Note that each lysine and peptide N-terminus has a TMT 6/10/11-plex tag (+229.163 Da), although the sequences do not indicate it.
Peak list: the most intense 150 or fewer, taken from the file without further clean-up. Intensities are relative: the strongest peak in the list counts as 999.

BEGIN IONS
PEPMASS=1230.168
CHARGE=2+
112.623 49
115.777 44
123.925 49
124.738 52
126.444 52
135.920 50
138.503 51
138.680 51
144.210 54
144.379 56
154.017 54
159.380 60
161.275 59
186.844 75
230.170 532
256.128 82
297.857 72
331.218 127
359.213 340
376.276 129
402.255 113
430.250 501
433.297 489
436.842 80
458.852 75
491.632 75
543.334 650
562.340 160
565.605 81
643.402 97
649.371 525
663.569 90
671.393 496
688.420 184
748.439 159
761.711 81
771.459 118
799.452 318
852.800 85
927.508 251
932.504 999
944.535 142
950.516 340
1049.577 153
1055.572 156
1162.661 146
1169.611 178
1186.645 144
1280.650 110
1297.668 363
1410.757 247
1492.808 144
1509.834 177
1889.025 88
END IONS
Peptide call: EAIQQQQNQLVW(ox)VSEGK
Confidence: fairly confident
Chemical formula: C102[13C]8H177N27[15N]2O34 | Monoisotopic mass: 2458.3222 Da | Bonds covered: 16 of 16 | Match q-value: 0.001 | Observed mass: 2458.321 Da | Order not fixed by the main ion series: none
Fragment matches: 230.170 is tag ion | 331.218 is a1 | 359.213 is b1 | 376.276 is y1 | 402.255 is a2 | 430.250 is b2 | 433.297 is y2 | 543.334 is b3 | 562.340 is y3 | 643.402 is a4 | 649.371 is y4 | 671.393 is b4 | 748.439 is y5 | 771.459 is a5 | 799.452 is b5 | 927.508 is b6 | 932.504 is y6-H2O | 950.516 is y6 | 1049.577 is y7 | 1055.572 is b7 | 1162.661 is y8 | 1169.611 is b8 | 1280.650 is b9-NH3 | 1297.668 is b9 | 1410.757 is b10 | 1492.808 is b11-NH3 | 1509.834 is b11

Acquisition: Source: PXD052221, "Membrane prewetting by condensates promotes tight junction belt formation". Sample source (organism): Canis lupus familiaris. The sample: strain: MDCK-II. For digestion, trypsin was used. Recorded on Orbitrap Fusion Lumos.